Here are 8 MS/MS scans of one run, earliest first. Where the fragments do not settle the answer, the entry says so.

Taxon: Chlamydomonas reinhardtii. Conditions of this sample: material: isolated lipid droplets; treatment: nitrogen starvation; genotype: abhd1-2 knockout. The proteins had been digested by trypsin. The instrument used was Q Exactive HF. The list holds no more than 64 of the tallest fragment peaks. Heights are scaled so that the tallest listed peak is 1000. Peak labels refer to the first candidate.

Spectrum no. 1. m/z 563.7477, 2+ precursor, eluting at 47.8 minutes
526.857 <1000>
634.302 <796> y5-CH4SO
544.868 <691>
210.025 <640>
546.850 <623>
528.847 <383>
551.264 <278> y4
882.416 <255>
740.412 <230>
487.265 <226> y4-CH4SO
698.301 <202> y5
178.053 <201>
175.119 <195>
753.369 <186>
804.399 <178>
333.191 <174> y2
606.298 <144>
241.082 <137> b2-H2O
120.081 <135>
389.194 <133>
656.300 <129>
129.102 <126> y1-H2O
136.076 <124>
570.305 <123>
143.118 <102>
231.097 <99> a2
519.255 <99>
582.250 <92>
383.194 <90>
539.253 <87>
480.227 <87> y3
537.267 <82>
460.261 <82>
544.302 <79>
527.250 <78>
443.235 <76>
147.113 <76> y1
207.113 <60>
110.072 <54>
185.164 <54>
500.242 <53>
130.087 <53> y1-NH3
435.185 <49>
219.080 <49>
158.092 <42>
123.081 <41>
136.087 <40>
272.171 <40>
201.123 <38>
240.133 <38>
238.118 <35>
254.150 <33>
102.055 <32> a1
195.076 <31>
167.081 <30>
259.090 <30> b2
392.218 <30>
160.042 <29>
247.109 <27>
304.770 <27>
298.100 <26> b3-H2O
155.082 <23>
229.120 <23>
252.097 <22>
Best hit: EEGIM[+15.9949]AM[+15.9949]WK - very likely, 90%
Explained intensity: 25%
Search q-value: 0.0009
Protein: Uncharacterized protein (CHLRE_06g260200v5, A8HXK7)

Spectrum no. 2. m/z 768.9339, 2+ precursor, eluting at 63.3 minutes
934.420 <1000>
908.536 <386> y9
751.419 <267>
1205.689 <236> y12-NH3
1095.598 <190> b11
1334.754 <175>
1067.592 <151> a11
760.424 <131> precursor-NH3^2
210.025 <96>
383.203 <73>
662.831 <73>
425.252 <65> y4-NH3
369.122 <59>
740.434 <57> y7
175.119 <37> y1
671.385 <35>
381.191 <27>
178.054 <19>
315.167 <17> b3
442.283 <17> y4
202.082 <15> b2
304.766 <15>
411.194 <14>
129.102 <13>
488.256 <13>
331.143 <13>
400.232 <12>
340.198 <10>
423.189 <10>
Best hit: NSLSARPAANLPGLR - very likely, 90%
Explained intensity: 40%
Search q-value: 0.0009
Protein: Glycerol-3-phosphate acyltransferase (CHLRE_06g273250v5, H9CTH0)

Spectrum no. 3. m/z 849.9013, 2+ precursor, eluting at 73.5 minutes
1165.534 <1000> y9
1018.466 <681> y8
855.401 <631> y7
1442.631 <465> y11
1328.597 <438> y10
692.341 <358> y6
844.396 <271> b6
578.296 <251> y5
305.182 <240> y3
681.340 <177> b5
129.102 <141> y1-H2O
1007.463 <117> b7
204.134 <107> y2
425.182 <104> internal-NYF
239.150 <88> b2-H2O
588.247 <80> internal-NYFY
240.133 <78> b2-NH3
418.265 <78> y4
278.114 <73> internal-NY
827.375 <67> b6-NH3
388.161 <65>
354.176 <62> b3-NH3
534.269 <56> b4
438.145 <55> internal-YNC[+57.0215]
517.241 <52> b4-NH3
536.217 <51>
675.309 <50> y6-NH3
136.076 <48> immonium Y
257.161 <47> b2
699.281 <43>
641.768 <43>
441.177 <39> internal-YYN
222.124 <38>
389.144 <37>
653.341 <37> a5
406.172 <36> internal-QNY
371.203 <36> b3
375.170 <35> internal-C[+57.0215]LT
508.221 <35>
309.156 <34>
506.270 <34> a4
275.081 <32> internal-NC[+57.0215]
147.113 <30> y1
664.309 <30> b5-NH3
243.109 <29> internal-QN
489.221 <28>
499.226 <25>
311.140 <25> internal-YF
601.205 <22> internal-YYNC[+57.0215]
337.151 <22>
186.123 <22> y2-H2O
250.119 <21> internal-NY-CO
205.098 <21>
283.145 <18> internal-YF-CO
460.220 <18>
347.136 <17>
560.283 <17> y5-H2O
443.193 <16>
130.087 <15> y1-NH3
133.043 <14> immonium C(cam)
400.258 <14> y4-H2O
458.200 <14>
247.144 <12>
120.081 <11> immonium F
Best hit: KQNYFYYNC[+57.0215]LTGK - near certain, 99%
Explained intensity: 92%
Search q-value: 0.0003
Protein: Betaine lipid synthase (BTA1, Q6DN05)

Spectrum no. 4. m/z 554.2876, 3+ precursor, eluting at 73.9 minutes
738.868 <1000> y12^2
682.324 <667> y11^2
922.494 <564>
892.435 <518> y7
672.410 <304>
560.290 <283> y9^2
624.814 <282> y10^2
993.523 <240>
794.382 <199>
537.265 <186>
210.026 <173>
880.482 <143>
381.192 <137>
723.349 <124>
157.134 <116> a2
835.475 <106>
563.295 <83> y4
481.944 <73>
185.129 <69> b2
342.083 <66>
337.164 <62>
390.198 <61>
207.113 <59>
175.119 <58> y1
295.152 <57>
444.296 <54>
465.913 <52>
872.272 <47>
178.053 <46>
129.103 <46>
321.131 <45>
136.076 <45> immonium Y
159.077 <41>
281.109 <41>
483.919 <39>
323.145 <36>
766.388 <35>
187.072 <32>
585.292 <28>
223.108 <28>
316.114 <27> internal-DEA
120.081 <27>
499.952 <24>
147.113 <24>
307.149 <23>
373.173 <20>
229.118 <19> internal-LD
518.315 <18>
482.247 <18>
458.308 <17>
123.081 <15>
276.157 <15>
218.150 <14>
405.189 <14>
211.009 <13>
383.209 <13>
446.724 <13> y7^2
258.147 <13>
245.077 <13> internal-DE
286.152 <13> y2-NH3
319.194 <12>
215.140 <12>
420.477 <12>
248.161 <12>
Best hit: ALLDEARPTMPYQR - near certain, 99%
Explained intensity: 48%
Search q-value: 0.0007
Protein: Uncharacterized protein (CHLRE_12g509750v5, A8IKI9)

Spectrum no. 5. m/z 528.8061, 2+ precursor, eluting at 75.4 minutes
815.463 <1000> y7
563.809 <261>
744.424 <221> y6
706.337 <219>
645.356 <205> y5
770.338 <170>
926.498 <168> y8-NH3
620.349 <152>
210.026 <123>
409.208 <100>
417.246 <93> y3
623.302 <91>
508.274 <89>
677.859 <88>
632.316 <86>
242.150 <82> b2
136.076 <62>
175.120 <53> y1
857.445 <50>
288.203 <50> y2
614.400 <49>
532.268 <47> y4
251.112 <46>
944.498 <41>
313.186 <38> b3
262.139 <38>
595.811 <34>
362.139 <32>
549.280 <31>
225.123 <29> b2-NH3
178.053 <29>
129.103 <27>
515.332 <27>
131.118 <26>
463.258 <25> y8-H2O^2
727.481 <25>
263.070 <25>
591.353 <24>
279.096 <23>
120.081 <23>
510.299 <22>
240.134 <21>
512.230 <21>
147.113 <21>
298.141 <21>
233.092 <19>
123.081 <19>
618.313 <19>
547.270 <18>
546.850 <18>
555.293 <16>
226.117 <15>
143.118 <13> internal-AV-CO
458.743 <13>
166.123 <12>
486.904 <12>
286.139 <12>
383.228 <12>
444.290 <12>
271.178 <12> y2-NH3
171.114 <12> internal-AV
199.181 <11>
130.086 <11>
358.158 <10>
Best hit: LQAVIDELR - near certain, 99%
Explained intensity: 47%
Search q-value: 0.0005
Protein: Endonuclease/exonuclease/phosphatase domain-containing protein (CHLRE_17g733950v5, A0A2K3CR77)

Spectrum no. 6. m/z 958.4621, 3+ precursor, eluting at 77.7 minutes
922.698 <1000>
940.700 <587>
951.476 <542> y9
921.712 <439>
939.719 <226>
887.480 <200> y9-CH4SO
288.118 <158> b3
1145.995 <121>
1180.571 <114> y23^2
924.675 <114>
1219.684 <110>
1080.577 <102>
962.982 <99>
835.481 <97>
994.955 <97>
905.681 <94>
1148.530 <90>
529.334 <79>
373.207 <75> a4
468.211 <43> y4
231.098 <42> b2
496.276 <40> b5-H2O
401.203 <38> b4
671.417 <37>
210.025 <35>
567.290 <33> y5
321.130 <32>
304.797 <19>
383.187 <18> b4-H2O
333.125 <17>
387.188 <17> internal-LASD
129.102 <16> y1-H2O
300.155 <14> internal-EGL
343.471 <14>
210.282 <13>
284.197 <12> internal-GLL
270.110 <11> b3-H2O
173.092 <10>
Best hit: TEGLLASDVSC[+57.0215]DTGSVTTKPSVTVSM[+15.9949]SK - very likely, 90%
Explained intensity: 29%
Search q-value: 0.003
Protein: Uncharacterized protein (CHLRE_07g321400v5, A0A2K3DJ22)

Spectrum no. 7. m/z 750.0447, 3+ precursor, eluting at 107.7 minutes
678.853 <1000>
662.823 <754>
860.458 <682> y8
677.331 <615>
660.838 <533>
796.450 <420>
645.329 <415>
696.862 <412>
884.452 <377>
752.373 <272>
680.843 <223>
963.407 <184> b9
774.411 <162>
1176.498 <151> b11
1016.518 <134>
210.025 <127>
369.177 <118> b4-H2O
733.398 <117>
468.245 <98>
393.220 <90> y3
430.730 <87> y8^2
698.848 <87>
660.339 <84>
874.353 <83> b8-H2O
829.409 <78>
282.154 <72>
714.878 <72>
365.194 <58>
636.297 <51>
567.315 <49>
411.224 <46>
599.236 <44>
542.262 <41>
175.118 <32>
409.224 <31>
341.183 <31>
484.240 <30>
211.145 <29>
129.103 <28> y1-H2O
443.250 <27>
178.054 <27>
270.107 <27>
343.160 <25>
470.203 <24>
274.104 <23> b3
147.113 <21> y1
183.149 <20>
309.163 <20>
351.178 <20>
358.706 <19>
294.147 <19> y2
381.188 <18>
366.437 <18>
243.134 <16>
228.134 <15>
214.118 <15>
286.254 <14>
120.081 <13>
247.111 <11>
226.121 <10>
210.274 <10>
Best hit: DGTLQTM[+15.9949]EAVNLVPGDVVVM[+15.9949]K - likely, 75%; another sequence or form - long shot, 25%

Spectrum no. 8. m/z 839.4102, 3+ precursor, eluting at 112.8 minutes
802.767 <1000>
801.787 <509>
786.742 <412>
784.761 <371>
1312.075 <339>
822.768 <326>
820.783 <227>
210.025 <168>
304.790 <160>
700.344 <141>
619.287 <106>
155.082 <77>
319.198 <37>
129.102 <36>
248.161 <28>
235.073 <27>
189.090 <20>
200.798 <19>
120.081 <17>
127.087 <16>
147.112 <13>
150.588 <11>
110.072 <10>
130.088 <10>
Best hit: no reliable match